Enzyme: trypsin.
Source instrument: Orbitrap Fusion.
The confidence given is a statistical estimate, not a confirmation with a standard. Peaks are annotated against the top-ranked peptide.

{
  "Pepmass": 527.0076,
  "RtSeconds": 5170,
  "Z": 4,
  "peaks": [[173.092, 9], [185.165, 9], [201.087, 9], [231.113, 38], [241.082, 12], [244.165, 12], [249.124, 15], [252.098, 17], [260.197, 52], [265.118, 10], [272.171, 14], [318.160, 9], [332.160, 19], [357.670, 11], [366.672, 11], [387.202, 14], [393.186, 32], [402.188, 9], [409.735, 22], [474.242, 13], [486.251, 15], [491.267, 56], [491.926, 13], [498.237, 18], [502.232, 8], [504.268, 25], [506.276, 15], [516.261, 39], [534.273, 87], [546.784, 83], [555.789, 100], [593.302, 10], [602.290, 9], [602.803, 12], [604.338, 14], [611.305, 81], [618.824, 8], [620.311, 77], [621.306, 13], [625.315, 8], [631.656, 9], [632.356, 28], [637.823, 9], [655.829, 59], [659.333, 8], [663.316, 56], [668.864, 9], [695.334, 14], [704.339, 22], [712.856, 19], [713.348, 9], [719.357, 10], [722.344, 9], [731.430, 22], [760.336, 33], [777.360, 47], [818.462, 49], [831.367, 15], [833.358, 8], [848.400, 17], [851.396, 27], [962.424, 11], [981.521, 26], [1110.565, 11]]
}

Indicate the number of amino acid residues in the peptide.
17 residues.

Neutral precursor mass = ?
2104.001 Da. Working: subtract the proton mass 1.00728 from the m/z, then multiply by 4.

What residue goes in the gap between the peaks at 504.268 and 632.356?
Subtraction gives 128.088, which matches the residue mass of lysine (K) (128.095).

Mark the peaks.
173.09 (internal AE-CO), 201.09 (internal AE), 249.12 (a2), 260.20 (y2), 332.16 (b5-H2O(2+)), 387.20 (b3-H2O), 409.74 (y7(2+)), 486.25 (y4-H2O), 491.27 (y8(2+)), 504.27 (y4), 534.27 (b4-H2O), 546.78 (y9-H2O(2+)), 555.79 (y9(2+)), 611.31 (y10-H2O(2+)), 620.31 (y10(2+)), 632.36 (y5), 655.83 (y11(2+)), 659.33 (y16(3+)), 663.32 (b5-H2O), 704.34 (y12-NH3(2+)), 712.86 (y12(2+)), 731.43 (y6), 818.46 (y7), 848.40 (b7-H2O), 981.52 (y8), 1110.57 (y9)

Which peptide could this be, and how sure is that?
EFKFENAEEYSVKDEIK, probability 99%

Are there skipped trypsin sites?
Number missed: 2, directly after K3 and K13.

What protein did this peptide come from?
Large ribosomal subunit protein uL3 (rplC, A0A3E2V8H1, Enterocloster citroniae), residues 82 to 98 (not unique: other genes encoding it, 1).

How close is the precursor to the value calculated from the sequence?
Taking 527.0073 as the calculated m/z, the error equals +0.6 ppm.

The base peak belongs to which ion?
Ion y9(2+) is the peak at m/z 555.789: the last 9 residues (EYSVKDEIK), charge 2+.